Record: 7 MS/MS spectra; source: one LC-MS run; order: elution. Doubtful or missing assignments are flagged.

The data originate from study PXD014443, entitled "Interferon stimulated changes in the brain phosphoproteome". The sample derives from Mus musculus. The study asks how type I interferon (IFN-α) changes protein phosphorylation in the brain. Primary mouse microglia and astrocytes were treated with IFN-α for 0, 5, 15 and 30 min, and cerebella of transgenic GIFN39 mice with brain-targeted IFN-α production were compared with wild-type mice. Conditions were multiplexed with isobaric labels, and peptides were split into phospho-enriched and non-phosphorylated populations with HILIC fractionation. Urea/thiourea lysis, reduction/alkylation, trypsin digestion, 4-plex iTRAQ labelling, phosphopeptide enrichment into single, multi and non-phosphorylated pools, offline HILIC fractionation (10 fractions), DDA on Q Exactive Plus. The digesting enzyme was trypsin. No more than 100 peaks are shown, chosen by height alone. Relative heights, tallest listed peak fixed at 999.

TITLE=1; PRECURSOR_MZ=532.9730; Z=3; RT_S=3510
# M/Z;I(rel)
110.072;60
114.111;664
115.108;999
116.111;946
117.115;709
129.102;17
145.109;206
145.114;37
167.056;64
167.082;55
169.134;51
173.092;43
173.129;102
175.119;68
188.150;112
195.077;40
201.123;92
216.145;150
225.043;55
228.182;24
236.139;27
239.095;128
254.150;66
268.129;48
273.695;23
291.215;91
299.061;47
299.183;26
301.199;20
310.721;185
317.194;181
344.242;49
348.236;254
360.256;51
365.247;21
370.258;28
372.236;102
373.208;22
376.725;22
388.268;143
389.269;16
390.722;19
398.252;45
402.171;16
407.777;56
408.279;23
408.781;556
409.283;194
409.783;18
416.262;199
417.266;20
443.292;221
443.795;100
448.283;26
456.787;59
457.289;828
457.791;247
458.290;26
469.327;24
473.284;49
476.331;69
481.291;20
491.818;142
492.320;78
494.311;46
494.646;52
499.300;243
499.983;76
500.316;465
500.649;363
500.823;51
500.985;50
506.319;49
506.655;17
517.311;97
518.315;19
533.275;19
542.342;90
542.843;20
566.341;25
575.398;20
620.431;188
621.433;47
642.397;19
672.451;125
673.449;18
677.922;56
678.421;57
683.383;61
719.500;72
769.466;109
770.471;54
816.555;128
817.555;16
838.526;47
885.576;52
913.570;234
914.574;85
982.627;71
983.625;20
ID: [iTRAQ4plex]-ATVTPS[Phospho]PVK[iTRAQ4plex]GK[iTRAQ4plex]
Estimated confidence: 0.99
PTMs: an iTRAQ 4-plex tag on the N-terminus, phosphorylation on S6, an iTRAQ 4-plex tag on K9 and an iTRAQ 4-plex tag on K11
Calculated monoisotopic mass: 1595.9013 Da
Intensity explained: 70%
Bond coverage: 9 of 10
From protein: Nuclear ubiquitous casein and cyclin-dependent kinase substrate 1 (Nucks1, Q80XU3)
Species: Mus musculus
Labelled peaks: 291.22 is y1; 348.24 is y2; 620.43 is y3; 310.72 is y3²⁺; 719.50 is y4; 360.26 is y4²⁺; 816.56 is y5; 408.78 is y5²⁺; 216.15 is b1; 317.19 is b2; 416.26 is b3; 517.31 is b4; 885.58 is y6-H3PO4; 443.29 is y6-H3PO4²⁺; 982.63 is y7-H3PO4; 491.82 is y7-H3PO4²⁺; 542.34 is y8-H3PO4²⁺; 642.40 is y10-H3PO4²⁺; 299.18 is b2-H2O; 398.25 is b3-H2O; 499.30 is b4-H2O; 683.38 is b6-H3PO4; 188.15 is a1; 388.27 is a3; 500.32 is prec-H3PO4³⁺; 173.13 is int(TV-CO); 201.12 is int(TV); 469.33 is int(PVK[iTRAQ4plex]); 145.11 is tag ion; 114.11 is reporter; 115.11 is reporter; 116.11 is reporter; 117.12 is reporter; 389.27 is a3+i; 409.28 is y5²⁺+i; 409.78 is y5²⁺+2i; 417.27 is b3+i; 443.80 is y6-H3PO4²⁺+i; 492.32 is y7-H3PO4²⁺+i; 500.65 is prec-H3PO4³⁺+i; 500.99 is prec-H3PO4³⁺+2i; 518.32 is b4+i; 542.84 is y8-H3PO4²⁺+i; 621.43 is y3+i; 817.56 is y5+i; 983.63 is y7-H3PO4+i

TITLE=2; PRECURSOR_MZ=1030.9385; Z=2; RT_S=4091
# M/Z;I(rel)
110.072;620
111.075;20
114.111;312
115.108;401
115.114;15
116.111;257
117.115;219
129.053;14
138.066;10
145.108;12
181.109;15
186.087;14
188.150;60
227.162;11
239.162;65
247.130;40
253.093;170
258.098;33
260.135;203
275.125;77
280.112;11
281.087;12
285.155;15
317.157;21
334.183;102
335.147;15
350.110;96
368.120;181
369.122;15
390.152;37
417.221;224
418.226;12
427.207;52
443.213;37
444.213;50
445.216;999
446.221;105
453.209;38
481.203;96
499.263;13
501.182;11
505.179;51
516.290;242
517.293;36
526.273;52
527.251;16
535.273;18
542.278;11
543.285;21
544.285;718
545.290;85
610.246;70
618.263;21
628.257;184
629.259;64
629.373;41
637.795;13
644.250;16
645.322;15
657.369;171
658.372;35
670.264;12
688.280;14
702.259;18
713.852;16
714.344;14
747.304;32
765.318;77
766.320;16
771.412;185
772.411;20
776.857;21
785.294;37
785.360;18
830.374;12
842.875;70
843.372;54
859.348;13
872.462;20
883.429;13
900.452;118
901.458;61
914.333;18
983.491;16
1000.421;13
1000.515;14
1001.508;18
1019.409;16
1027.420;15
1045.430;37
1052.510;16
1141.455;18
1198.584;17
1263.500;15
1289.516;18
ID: [iTRAQ4plex]-DGQVINETS[Phospho]QHHDDLE
Estimated confidence: 0.85
Not ruled out: [iTRAQ4plex]-DGQVINET[Phospho]SQHHDDLE [0.10]
Positional isomers that this scan does not fully resolve.
PTMs: an iTRAQ 4-plex tag on the N-terminus and phosphorylation on S9
Calculated monoisotopic mass: 2059.8606 Da
Intensity explained: 84%
Bond coverage: 10 of 15
From protein: Vimentin (Vim, P20152)
Species: Mus musculus
Labelled peaks (best match): 628.26 is y5; 765.32 is y6; 260.14 is b1; 317.16 is b2; 445.22 is b3; 544.29 is b4; 657.37 is b5; 771.41 is b6; 900.45 is b7; 1001.51 is b8; 610.25 is y5-H2O; 747.30 is y6-H2O; 427.21 is b3-H2O; 526.27 is b4-H2O; 883.43 is b7-NH3; 983.49 is b8-H2O; 1198.58 is b10-H3PO4; 417.22 is a3; 516.29 is a4; 629.37 is a5; 872.46 is a7; 186.09 is int(GQ); 247.13 is int(HH-CO); 253.09 is int(HD); 275.13 is int(HH); 285.16 is int(GQV); 368.12 is int(HDD); 390.15 is int(HHD); 481.20 is int(HDDL); 505.18 is int(HHDD); 110.07 is Imm-H; 145.11 is tag ion; 114.11 is reporter; 115.11 is reporter; 115.11 is reporter; 116.11 is reporter; 117.12 is reporter; 111.08 is Imm-H+i; 369.12 is int(HDD)+i; 418.23 is a3+i; 446.22 is b3+i; 517.29 is a4+i; 545.29 is b4+i; 629.26 is y5+i; 658.37 is b5+i; 766.32 is y6+i; 772.41 is b6+i; 901.46 is b7+i

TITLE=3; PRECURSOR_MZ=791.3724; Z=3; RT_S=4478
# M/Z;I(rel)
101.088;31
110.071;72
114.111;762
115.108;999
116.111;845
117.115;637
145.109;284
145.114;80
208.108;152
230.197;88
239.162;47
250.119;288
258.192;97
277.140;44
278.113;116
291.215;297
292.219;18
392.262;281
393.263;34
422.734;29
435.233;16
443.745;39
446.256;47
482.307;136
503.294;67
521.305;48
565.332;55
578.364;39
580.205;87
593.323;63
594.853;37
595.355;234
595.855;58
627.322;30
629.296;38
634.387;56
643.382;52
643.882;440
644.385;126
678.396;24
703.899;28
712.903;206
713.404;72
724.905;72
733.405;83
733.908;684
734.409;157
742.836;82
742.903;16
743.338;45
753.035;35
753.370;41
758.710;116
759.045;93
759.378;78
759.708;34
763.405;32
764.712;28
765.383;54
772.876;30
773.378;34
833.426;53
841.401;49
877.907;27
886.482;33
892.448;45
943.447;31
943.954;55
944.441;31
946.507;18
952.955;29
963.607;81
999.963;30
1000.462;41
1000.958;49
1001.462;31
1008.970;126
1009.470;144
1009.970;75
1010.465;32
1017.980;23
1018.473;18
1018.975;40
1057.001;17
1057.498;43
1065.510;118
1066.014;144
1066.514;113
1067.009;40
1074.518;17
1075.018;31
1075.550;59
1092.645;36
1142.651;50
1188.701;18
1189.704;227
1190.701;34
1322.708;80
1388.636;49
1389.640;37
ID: [iTRAQ4plex]-IMGFHRPGSGS[Phospho]EEENQTK[iTRAQ4plex]
Estimated confidence: 0.50
Not ruled out: [iTRAQ4plex]-IMGFHRPGS[Phospho]GSEEENQTK[iTRAQ4plex] [0.50]
Positional isomers that this scan does not fully resolve.
From protein: Guided entry of tail-anchored proteins factor CAMLG (Camlg, P49070)
Species: Mus musculus
Labelled peaks (best match): 291.22 is y1; 392.26 is y2; 763.41 is y5; 892.45 is y6; 258.19 is b1; 446.26 is b3; 593.32 is b4; 886.48 is b6; 443.75 is b6²⁺; 503.29 is y3-NH3; 1388.64 is y12-H3PO4; 772.88 is y13-H3PO4²⁺; 841.40 is y14-H3PO4²⁺; 943.45 is y16-H3PO4²⁺; 1008.97 is y17-H3PO4²⁺; 435.23 is b6-NH3²⁺; 627.32 is b11-H3PO4²⁺; 877.91 is b15-H3PO4²⁺; 230.20 is a1; 565.33 is a4; 758.71 is prec-H3PO4³⁺; 110.07 is Imm-H; 145.11 is tag ion; 114.11 is reporter; 115.11 is reporter; 116.11 is reporter; 117.12 is reporter; 292.22 is y1+i; 393.26 is y2+i; 759.05 is prec-H3PO4³⁺+i; 759.38 is prec-H3PO4³⁺+2i; 759.71 is prec-H3PO4³⁺+3i; 773.38 is y13-H3PO4²⁺+i; 943.95 is y16-H3PO4²⁺+i; 1009.47 is y17-H3PO4²⁺+i; 1009.97 is y17-H3PO4²⁺+2i; 1010.47 is y17-H3PO4²⁺+3i; 1389.64 is y12-H3PO4+i

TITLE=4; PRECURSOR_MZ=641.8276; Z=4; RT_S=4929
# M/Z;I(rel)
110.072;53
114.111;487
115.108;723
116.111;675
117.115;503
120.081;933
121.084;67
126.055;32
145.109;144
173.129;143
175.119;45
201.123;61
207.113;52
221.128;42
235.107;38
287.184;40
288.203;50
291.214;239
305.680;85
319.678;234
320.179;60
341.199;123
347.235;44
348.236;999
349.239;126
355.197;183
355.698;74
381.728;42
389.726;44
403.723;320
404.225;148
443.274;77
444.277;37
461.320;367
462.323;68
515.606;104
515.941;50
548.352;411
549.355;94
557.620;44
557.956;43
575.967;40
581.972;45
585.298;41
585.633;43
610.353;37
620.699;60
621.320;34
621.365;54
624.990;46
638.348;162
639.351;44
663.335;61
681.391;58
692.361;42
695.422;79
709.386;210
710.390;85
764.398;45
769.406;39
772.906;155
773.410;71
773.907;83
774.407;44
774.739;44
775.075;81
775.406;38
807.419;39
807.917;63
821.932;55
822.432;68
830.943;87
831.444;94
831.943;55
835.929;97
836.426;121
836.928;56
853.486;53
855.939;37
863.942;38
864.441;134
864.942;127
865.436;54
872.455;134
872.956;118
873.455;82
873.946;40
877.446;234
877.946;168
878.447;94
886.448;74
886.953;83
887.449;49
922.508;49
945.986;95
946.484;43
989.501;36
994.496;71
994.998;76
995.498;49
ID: [iTRAQ4plex]-HRAEAPPLQREDS[Phospho]GTFSLGK[iTRAQ4plex]
Estimated confidence: 0.98
PTMs: an iTRAQ 4-plex tag on the N-terminus, phosphorylation on S13 and an iTRAQ 4-plex tag on K20
Calculated monoisotopic mass: 2563.2788 Da
Intensity explained: 74%
Bond coverage: 10 of 19
From protein: Interferon-inducible double-stranded RNA-dependent protein kinase activator A (Prkra, Q9WTX2)
Species: Mus musculus
Labelled peaks: 291.21 is y1; 348.24 is y2; 461.32 is y3; 548.35 is y4; 695.42 is y5; 853.49 is y7; 638.35 is b4; 319.68 is b4²⁺; 709.39 is b5; 355.20 is b5²⁺; 403.72 is b6²⁺; 772.91 is b12²⁺; 515.61 is b12³⁺; 922.51 is y8-H3PO4; 830.94 is y14-H3PO4²⁺; 621.32 is b4-NH3; 692.36 is b5-NH3; 764.40 is b12-NH3²⁺; 807.42 is b13-H3PO4²⁺; 835.93 is b14-H3PO4²⁺; 610.35 is a4; 681.39 is a5; 173.13 is int(SL-CO); 201.12 is int(SL); 207.11 is int(FS-CO); 235.11 is int(FS); 110.07 is Imm-H; 120.08 is Imm-F; 145.11 is tag ion; 114.11 is reporter; 115.11 is reporter; 116.11 is reporter; 117.12 is reporter; 121.08 is Imm-F+i; 320.18 is b4²⁺+i; 349.24 is y2+i; 355.70 is b5²⁺+i; 404.23 is b6²⁺+i; 462.32 is y3+i; 515.94 is b12³⁺+i; 549.36 is y4+i; 639.35 is b4+i; 710.39 is b5+i; 773.41 is b12²⁺+i; 773.91 is b12²⁺+2i; 774.41 is b12²⁺+3i; 807.92 is b13-H3PO4²⁺+i; 831.44 is y14-H3PO4²⁺+i; 831.94 is y14-H3PO4²⁺+2i; 836.43 is b14-H3PO4²⁺+i; 836.93 is b14-H3PO4²⁺+2i

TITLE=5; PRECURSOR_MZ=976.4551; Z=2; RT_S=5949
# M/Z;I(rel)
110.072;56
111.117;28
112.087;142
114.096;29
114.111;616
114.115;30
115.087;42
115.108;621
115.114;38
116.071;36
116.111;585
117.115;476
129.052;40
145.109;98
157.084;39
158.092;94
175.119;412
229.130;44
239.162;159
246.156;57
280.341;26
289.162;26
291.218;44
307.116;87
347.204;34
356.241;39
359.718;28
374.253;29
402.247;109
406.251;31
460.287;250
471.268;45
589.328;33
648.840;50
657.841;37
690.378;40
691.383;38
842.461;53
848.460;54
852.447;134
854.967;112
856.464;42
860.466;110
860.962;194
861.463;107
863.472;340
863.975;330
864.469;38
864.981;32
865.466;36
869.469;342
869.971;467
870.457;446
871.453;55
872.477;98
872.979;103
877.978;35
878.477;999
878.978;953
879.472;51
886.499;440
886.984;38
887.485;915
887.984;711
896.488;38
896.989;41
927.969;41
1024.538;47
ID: [iTRAQ4plex]-GSLS[Phospho]RSSS[Phospho]PVTELTAR
Estimated confidence: 0.60
Not ruled out: [iTRAQ4plex]-GSLSRS[Phospho]SS[Phospho]PVTELTAR [0.20]; [iTRAQ4plex]-GSLSRSS[Phospho]S[Phospho]PVTELTAR [0.10]; [iTRAQ4plex]-GSLS[Phospho]RS[Phospho]SSPVTELTAR [0.05]
Positional isomers that this scan does not fully resolve.
From protein: Serine/arginine repetitive matrix protein 2 (Srrm2, Q8BTI8)
Species: Mus musculus
Labelled peaks (best match): 175.12 is y1; 246.16 is y2; 347.20 is y3; 460.29 is y4; 589.33 is y5; 690.38 is y6; 886.50 is y8; 289.16 is b2; 402.25 is b3; 158.09 is y1-NH3; 229.13 is y2-NH3; 869.47 is y8-NH3; 471.27 is b4-H3PO4; 374.25 is a3; 112.09 is Imm-R-NH3; 145.11 is tag ion; 114.11 is reporter; 114.12 is reporter; 115.11 is reporter; 115.11 is reporter; 116.11 is reporter; 117.12 is reporter

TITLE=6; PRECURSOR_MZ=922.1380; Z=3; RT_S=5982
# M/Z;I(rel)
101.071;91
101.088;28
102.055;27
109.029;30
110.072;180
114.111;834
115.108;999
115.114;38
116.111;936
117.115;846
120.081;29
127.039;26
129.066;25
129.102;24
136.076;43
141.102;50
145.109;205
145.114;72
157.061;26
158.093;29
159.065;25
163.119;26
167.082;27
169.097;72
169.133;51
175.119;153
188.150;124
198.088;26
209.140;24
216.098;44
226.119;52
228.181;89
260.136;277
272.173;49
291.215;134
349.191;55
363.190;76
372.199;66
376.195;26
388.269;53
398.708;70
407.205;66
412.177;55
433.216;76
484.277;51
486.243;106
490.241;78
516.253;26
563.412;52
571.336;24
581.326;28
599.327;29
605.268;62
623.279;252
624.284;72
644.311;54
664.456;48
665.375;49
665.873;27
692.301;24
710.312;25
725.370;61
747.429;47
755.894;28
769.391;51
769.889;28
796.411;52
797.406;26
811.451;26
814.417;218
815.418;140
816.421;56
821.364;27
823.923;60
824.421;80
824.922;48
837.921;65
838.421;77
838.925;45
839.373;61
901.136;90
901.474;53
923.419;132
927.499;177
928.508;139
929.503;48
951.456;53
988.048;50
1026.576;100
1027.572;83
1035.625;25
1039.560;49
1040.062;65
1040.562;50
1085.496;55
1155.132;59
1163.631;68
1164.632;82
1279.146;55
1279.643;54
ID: [iTRAQ4plex]-DFTDSQLQEGK[iTRAQ4plex]HVIGLQM[Oxidation]GSNR
Estimated confidence: 0.90
PTMs: an iTRAQ 4-plex tag on the N-terminus, an iTRAQ 4-plex tag on K11 and oxidation on M18
Calculated monoisotopic mass: 2763.3854 Da
Intensity explained: 69%
Bond coverage: 10 of 21
From protein: Transgelin (Tagln, P37804)
Species: Mus musculus
Labelled peaks: 175.12 is y1; 376.20 is y3; 433.22 is y4; 260.14 is b1; 407.21 is b2; 623.28 is b4; 710.31 is b5; 951.46 is b7; 769.39 is b11²⁺; 837.92 is b12²⁺; 158.09 is y1-NH3; 516.25 is y5-CH4SO; 644.31 is y6-CH4SO; 814.42 is y8-CH4SO; 927.50 is y9-CH4SO; 1026.58 is y10-CH4SO; 1163.63 is y11-CH4SO; 490.24 is b3-H2O; 605.27 is b4-H2O; 692.30 is b5-H2O; 101.07 is Imm-Q; 102.06 is Imm-E; 110.07 is Imm-H; 120.08 is Imm-F; 145.11 is tag ion; 114.11 is reporter; 115.11 is reporter; 115.11 is reporter; 116.11 is reporter; 117.12 is reporter; 624.28 is b4+i; 769.89 is b11²⁺+i; 815.42 is y8-CH4SO+i; 816.42 is y8-CH4SO+2i; 838.42 is b12²⁺+i; 838.93 is b12²⁺+2i; 928.51 is y9-CH4SO+i; 929.50 is y9-CH4SO+2i; 1027.57 is y10-CH4SO+i; 1164.63 is y11-CH4SO+i

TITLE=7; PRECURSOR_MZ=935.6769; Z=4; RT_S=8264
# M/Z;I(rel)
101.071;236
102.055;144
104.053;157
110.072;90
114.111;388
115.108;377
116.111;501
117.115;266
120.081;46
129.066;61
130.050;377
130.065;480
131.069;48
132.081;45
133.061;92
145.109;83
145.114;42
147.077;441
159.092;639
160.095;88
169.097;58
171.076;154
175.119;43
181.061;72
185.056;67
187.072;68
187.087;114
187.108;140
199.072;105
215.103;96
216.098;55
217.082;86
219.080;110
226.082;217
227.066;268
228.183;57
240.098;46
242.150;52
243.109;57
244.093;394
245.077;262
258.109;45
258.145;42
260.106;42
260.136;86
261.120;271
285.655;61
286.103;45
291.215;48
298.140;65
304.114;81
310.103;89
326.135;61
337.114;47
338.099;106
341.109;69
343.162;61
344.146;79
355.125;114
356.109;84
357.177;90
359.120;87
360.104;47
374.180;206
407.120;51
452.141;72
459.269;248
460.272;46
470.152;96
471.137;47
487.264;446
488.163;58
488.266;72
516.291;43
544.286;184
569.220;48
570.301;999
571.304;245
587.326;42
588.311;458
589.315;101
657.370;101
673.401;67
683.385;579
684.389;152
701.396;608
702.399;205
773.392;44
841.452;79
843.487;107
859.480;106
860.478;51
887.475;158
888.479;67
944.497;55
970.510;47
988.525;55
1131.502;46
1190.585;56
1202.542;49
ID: [iTRAQ4plex]-DNLTLWTSDMQGDGEEQNK[iTRAQ4plex]EALQDVEDENQ
Estimated confidence: 0.90
PTMs: an iTRAQ 4-plex tag on the N-terminus and an iTRAQ 4-plex tag on K19
Calculated monoisotopic mass: 3738.6683 Da
Intensity explained: 76%
Bond coverage: 10 of 29
From protein: 14-3-3 protein epsilon (Ywhae, P62259)
Species: Mus musculus
Labelled peaks: 147.08 is y1; 261.12 is y2; 260.14 is b1; 374.18 is b2; 487.26 is b3; 588.31 is b4; 701.40 is b5; 887.48 is b6; 988.53 is b7; 1190.59 is b9; 129.07 is y1-H2O; 130.05 is y1-NH3; 243.11 is y2-H2O; 244.09 is y2-NH3; 488.16 is y4-NH3; 570.30 is b4-H2O; 683.39 is b5-H2O; 970.51 is b7-H2O; 459.27 is a3; 673.40 is a5; 859.48 is a6; 187.07 is int(GE); 187.11 is int(DV-CO); 215.10 is int(DV); 217.08 is int(ED-CO); 227.07 is int(ED-H2O); 240.10 is int(EQ-H2O); 242.15 is int(LQ); 245.08 is int(ED); 258.11 is int(EQ); 260.11 is int(MQ); 286.10 is int(TSD-H2O); 304.11 is int(TSD); 326.14 is int(DVE-H2O); 341.11 is int(DEN-H2O); 343.16 is int(QDV); 344.15 is int(DVE); 357.18 is int(LQD); 359.12 is int(DEN); 516.29 is int(NK[iTRAQ4plex]E); 587.33 is int(NK[iTRAQ4plex]EA); 101.07 is Imm-Q; 102.06 is Imm-E; 104.05 is Imm-M; 159.09 is Imm-W; 145.11 is tag ion; 114.11 is reporter; 115.11 is reporter; 116.11 is reporter; 117.12 is reporter; 160.10 is Imm-W+i; 460.27 is a3+i; 488.27 is b3+i; 571.30 is b4-H2O+i; 589.32 is b4+i; 684.39 is b5-H2O+i; 702.40 is b5+i; 860.48 is a6+i; 888.48 is b6+i